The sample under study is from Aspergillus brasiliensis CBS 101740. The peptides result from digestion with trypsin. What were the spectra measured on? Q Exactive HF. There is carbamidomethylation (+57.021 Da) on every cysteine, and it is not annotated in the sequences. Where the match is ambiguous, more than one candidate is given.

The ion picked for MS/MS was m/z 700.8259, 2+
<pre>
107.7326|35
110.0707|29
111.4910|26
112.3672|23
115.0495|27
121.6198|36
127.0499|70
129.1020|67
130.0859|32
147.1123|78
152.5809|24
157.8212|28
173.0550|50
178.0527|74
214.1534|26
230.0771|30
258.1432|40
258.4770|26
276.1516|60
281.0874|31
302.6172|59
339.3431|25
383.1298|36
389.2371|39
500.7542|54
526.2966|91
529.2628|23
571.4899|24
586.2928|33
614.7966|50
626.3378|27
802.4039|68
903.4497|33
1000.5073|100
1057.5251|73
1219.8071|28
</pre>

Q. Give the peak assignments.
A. 110.07 (Imm-H), 115.05 (internal GG), 129.10 (y1-H2O), 130.09 (y1-NH3), 147.11 (y1), 173.06 (b2), 230.08 (b3), 258.14 (y2-H2O), 276.15 (y2), 383.13 (b6-H2O), 389.24 (y3), 500.75 (y8^2+), 526.30 (y4), 529.26 (y9^2+), 586.29 (y11^2+), 614.80 (y12^2+), 802.40 (y6), 903.45 (y7), 1000.51 (y8), 1057.53 (y9)

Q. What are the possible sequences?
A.
1. GDGGGGPTFEHLEK	almost certain

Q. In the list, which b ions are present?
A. b2 and b3.

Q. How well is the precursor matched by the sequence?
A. The error is +0.3 ppm relative to the theoretical m/z of 700.8257.

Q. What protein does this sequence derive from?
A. Alpha-mannosidase (ASPBRDRAFT_115517, A0A1L9UVH3), residues 493 to 506.